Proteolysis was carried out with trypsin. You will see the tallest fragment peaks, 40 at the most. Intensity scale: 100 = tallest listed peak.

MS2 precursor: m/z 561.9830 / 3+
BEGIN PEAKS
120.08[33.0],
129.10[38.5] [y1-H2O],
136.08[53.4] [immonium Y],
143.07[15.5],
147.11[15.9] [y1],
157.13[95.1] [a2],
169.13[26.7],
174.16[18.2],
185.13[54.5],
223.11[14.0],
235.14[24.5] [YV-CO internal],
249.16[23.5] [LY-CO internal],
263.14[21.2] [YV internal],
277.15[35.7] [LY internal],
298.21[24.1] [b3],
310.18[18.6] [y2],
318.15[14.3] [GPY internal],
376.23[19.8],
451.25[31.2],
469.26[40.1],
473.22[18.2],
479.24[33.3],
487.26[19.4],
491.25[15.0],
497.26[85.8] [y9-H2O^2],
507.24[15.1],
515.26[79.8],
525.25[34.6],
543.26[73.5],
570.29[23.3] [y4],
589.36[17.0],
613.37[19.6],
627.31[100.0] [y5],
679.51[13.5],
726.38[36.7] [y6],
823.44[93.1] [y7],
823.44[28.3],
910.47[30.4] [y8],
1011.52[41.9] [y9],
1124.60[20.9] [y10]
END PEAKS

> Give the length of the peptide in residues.
Its length is 15 residues.

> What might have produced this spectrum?
ALLYVITSPVGPYYK - firm, 99%